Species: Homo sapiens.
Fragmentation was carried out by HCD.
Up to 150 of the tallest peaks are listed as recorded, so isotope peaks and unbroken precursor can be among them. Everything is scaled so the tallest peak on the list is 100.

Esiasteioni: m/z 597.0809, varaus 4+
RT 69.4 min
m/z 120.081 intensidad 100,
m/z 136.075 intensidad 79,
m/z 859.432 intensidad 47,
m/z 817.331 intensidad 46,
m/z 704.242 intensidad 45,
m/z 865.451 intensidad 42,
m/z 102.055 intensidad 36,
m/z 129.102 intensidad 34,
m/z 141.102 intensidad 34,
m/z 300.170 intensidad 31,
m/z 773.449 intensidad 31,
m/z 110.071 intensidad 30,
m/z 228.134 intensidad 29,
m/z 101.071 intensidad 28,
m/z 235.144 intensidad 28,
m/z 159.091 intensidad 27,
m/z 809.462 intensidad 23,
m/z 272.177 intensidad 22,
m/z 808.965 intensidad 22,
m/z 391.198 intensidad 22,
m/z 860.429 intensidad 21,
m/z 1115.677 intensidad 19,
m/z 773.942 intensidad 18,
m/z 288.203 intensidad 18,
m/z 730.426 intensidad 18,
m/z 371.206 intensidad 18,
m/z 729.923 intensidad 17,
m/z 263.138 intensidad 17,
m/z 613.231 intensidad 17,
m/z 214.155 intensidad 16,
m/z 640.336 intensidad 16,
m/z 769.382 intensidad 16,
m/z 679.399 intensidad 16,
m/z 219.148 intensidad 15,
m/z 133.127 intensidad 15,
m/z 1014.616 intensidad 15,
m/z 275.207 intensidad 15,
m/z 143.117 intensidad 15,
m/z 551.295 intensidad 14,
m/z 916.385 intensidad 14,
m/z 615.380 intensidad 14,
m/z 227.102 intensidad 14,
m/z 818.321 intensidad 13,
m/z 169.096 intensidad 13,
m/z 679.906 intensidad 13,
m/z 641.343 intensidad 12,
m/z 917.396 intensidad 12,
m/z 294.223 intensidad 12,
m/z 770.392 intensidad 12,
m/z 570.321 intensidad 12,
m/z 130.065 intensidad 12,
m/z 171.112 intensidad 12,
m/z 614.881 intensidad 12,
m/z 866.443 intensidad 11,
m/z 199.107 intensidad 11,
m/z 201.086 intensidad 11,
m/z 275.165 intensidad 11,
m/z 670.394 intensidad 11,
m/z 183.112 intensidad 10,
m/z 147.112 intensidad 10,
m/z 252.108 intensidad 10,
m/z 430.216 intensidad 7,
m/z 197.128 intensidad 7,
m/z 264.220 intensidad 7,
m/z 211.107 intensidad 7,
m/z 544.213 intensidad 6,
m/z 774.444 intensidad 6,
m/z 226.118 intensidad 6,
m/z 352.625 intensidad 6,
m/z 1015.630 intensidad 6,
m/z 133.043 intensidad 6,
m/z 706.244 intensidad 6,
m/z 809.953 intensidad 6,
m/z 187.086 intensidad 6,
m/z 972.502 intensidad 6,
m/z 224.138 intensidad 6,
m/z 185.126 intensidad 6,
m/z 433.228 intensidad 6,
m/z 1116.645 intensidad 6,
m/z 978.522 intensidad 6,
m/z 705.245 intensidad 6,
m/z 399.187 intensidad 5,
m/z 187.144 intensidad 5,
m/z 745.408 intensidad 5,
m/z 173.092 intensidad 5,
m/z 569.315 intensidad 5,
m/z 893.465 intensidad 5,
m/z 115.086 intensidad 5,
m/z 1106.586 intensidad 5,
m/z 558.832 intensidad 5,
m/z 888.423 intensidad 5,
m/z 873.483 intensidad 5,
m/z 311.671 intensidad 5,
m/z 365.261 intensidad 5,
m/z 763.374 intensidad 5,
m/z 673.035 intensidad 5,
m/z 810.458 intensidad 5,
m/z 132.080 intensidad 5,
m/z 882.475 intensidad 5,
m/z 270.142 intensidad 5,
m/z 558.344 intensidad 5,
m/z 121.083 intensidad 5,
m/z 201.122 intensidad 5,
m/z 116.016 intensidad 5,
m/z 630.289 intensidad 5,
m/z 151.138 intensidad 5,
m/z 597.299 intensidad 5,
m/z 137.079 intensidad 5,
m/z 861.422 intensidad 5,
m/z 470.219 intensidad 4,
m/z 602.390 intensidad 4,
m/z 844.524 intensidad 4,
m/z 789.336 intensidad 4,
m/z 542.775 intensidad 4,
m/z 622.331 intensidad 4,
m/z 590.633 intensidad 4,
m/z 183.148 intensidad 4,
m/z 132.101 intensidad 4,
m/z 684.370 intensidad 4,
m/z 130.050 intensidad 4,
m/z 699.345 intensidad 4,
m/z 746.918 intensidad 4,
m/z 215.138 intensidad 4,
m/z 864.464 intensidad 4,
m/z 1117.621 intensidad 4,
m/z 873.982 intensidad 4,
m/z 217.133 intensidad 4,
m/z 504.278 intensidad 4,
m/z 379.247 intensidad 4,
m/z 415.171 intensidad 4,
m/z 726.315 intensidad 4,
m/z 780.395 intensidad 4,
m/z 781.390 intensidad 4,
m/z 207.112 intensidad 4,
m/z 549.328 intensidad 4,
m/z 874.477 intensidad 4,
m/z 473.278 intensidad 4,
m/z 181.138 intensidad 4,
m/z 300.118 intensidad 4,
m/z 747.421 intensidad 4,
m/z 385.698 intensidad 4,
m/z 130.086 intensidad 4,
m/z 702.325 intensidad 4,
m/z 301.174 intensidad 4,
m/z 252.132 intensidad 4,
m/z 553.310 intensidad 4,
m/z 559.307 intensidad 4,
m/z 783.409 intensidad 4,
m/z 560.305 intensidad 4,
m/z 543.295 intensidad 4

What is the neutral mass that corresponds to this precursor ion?
Applying (m/z − 1.00728) × 4 yields 2384.294 Da.

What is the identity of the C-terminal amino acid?
Asparagine (N).

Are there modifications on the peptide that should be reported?
No, nothing to report.

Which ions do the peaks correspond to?
844.524 (y7) | 1014.616 (y9) | 1115.677 (y10) | 558.344 (y10^2) | 614.881 (y11^2) | 679.399 (y12^2) | 729.923 (y13^2) | 773.449 (y14^2) | 808.965 (y15^2) | 873.483 (y16^2) | 300.170 (b2) | 371.206 (b3) | 569.315 (b5) | 640.336 (b6) | 769.382 (b7) | 549.328 (y10-18^2) | 670.394 (y12-18^2) | 864.464 (y16-18^2) | 551.295 (b5-18) | 622.331 (b6-18) | 272.177 (a2) | 252.132 (internal APT-18) | 270.142 (internal APT) | 399.187 (internal PTAE) | 102.055 (immonium E) | 159.091 (immonium W) | 301.174 (b2 iso1) | 615.380 (y11^2 iso1) | 641.343 (b6 iso1) | 679.906 (y12^2 iso1) | 730.426 (y13^2 iso1) | 770.392 (b7 iso1) | 809.462 (y15^2 iso1) | 873.982 (y16^2 iso1) | 874.477 (y16^2 iso2)

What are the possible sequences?
IWAPTAEASTELTGLKDVIKKN, 0.99